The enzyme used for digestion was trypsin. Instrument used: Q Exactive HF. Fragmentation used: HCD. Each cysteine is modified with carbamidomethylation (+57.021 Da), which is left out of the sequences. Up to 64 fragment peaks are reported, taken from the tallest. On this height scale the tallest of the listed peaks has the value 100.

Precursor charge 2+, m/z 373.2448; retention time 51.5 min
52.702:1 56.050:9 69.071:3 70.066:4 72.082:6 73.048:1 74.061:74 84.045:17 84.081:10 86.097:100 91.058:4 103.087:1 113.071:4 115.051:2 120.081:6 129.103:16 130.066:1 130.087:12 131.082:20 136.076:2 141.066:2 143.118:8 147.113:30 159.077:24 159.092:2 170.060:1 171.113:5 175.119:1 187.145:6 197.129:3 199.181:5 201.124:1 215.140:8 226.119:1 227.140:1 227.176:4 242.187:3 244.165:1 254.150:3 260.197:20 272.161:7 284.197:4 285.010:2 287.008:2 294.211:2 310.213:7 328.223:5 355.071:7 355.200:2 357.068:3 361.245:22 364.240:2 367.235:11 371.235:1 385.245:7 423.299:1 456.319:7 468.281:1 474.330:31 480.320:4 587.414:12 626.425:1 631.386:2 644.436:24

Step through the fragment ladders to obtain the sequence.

Precursor m/z = 373.2448, charge = 2+, neutral mass = 744.475 Da.

Here is the y series, read from the C-terminus and starting from water plus a proton (19.018):
y1 147.113: +128.095 = K
y2 260.197: +113.084 = L/I
y3 361.245: +101.048 = T
y4 474.330: +113.085 = L/I
y5 587.414: +113.084 = L/I
y6 644.436: +57.022 = G
Gap between the last y ion and the whole peptide (MH+): 101.05 = T

b ladder (N-terminus first), start = proton (1.007):
b2 159.077: +158.070 = a gap, perhaps A + S, or G + T
b3 272.161: +113.084 = L/I
b4 385.245: +113.084 = L/I
Last b ion to MH+ minus water: 342.23 = a stretch that the mass alone does not identify

Record: peptide TGILTIK, matched; mass 744.475 Da, calculated. These steps cannot tell L from I.

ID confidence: near certain, 99%
Assigned peaks:
y1 147.113
y2 260.197
y3 361.245
y4 474.330
y5 587.414
y5²⁺ 294.211
y6 644.436
b2 159.077
b3 272.161
b4 385.245
y1-H2O 129.103
y1-NH3 130.087
y2-H2O 242.187
y4-H2O 456.319
y6-H2O 626.425
b2-H2O 141.066
b3-H2O 254.150
b4-H2O 367.235
b5-H2O 468.281
a1 74.061
a2 131.082
a3 244.165
parent-H2O²⁺ 364.240
internal GI-CO 143.118
internal GI 171.113
internal LT-CO 187.145
internal LT-H2O 197.129
internal IL-CO 199.181
internal LT 215.140
internal IL 227.176
internal GIL 284.197
internal ILT-H2O 310.213
internal ILT 328.223
immonium K-NH3 84.081
immonium L/I 86.097